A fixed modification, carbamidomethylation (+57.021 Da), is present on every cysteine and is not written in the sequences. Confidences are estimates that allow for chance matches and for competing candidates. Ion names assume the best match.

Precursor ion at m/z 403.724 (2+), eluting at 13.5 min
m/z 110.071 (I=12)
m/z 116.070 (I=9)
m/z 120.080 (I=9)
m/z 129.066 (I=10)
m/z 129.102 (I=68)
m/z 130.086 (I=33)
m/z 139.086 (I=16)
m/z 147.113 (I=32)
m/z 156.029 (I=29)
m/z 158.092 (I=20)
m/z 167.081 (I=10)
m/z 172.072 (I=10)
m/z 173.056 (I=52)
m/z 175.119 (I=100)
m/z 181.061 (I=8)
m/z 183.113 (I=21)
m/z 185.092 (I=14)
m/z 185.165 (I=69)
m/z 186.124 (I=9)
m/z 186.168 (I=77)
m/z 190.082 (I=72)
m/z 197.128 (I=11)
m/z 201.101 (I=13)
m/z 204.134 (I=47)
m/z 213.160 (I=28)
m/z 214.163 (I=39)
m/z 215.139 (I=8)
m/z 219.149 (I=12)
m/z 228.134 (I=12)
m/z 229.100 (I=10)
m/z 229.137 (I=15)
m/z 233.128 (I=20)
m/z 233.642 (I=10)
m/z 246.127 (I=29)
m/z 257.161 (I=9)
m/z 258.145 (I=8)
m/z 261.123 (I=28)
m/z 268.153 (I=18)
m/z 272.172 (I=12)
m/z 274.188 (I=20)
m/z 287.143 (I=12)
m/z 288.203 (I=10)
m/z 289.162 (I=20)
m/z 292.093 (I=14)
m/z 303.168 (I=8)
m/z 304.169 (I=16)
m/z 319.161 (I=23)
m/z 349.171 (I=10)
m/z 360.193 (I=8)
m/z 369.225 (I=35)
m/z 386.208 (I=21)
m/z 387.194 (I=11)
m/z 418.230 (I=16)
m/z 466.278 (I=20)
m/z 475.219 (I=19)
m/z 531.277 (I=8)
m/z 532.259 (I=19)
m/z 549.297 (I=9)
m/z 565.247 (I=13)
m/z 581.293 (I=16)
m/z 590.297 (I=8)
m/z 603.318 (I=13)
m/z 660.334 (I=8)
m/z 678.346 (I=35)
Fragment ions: [(147.113, "y(1) +K"), (204.134, "y(2) +G"), (319.161, "y(3) +D"), (581.293, "y(5) +VY"), (678.346, "y(6) +P"), (603.318, "b(5)"), (660.334, "b(6) +G"), (129.102, "y(1)-H2O"), (130.086, "y(1)-NH3"), (186.124, "y(2)-H2O")]
Assignment: KPVYDGK [fairly confident, 90%]
Theoretical neutral mass: 805.4334 Da
Explained intensity: 20%
Organism: Homo sapiens
Measured neutral mass: 805.433 Da
Order not fixed by the main ion series: V3-Y4

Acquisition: The sample derives from Homo sapiens. HEK293T cells overexpressing Flag-tagged Amuc_2172 or control vector; anti-Flag magnetic bead immunoprecipitation; LC-MS/MS on Orbitrap Fusion Lumos. The sample: strain: HEK293T; material: cells; genotype: control vector; treatment: control (empty vector); extract: anti-Flag immunoprecipitation. The sample was digested using trypsin. Tandem mass spectra were obtained on Orbitrap Fusion Lumos by means of HCD fragmentation.